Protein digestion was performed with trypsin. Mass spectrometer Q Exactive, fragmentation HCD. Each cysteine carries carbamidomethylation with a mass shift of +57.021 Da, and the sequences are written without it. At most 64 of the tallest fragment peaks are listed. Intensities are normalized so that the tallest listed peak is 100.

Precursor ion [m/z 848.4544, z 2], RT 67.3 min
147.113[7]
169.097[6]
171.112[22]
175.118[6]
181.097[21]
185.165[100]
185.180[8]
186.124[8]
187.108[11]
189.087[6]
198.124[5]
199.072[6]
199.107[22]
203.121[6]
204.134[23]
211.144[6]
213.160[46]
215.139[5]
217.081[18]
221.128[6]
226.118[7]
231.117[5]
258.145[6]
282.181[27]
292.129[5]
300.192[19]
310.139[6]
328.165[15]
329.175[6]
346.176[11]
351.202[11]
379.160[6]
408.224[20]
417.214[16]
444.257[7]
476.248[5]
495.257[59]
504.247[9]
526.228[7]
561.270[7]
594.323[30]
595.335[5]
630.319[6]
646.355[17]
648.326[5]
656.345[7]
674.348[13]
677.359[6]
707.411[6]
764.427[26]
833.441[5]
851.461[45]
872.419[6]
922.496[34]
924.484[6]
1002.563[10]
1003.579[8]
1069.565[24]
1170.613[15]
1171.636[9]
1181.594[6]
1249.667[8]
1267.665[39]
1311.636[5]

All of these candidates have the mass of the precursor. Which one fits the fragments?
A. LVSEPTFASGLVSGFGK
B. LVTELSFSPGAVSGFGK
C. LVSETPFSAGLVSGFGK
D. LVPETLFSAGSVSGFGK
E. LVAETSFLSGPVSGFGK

Choice A (LVSEPTFASGLVSGFGK). b and y ions matched in the spectrum: 15 for A, 7 for B, 13 for C, 7 for D and 7 for E.

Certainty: 0.99
Assignments:
185.165 a(2)
495.257 y(5)
213.160 b(2)
851.461 y(9)
1267.665 y(13)
922.496 y(10)
594.323 y(6)
282.181 b(3)-H2O
764.427 y(8)
1069.565 y(11)
204.134 y(2)
171.112 GL internal
199.107 PT internal
181.097 PT-H2O internal
408.224 y(4)
300.192 b(3)
217.081 SE internal
417.214 PTFA internal
328.165 PTF-H2O internal
1170.613 y(12)
346.176 PTF internal
351.202 y(3)
187.108 y(2)-NH3
504.247 PTFAS internal
186.124 y(2)-H2O
147.113 y(1)
199.072 SE-H2O internal
189.087 SE-CO internal
258.145 SGL internal
707.411 y(7)
292.129 SGF internal